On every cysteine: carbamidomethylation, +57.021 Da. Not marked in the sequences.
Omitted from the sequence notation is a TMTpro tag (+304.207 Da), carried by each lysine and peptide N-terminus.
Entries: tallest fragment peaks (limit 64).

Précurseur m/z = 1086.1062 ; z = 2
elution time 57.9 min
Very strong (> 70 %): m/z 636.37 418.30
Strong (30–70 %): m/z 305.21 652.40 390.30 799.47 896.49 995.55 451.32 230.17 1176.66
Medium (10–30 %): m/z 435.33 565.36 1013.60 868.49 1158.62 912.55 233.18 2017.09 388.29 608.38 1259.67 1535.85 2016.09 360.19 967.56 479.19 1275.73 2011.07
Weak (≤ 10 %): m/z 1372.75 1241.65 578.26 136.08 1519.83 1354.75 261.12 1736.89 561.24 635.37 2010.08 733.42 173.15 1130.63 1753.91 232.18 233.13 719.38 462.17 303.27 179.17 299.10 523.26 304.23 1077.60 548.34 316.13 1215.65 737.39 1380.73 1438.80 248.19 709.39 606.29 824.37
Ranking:
1) IW(+31.99)PYVYTLFSNK 0.90
Modified residues: dioxidation on W2
Formula: C93[13C]14H157N17[15N]4O26
Explained intensity: 80%
Bond coverage: 11 of 11
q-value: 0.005
Protein: Adenylate kinase 4, mitochondrial (AK4, P27144)
Protein's organism: Homo sapiens
Assignments: 636.37 b2 | 418.30 b1 | 305.21 whole tag | 652.40 y3 | 390.30 a1 | 799.47 y4 | 896.49 b4 | 995.55 b5 | 451.32 y1 | 1176.66 y7 | 565.36 y2 | 1013.60 y6 | 868.49 a4 | 1158.62 b6 | 912.55 y5 | 608.38 a2 | 1259.67 b7 | 1535.85 y10 | 360.19 internal-PYV | 967.56 a5 | 479.19 internal-W(+31.99)PY | 1275.73 y8 | 1372.75 b8 | 1241.65 b7-H2O | 578.26 internal-W(+31.99)PYV | 136.08 imm. Y | 1519.83 b9 | 1354.75 b8-H2O | 261.12 internal-PY | 1736.89 y11-NH3 | 635.37 y3-NH3 | 733.42 b3 | 1130.63 a6 | 1753.91 y11 | 233.13 internal-PY-CO | 523.26 internal-PYVY | 1077.60 precursor-NH3²⁺ | 548.34 y2-NH3 | 316.13 internal-W(+31.99)P | 737.39 internal-PYVYTL | 1438.80 y9

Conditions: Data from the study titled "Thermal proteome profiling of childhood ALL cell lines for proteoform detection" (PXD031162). Sample origin: Homo sapiens. Conditions of this sample: material: cells; health: childhood B cell precursor acute lymphoblastic leukemia; extract: soluble protein after heat treatment; fraction: 56. Digestion of the proteins employed trypsin. For these measurements the instrument was Q Exactive HF and fragmentation was done by HCD.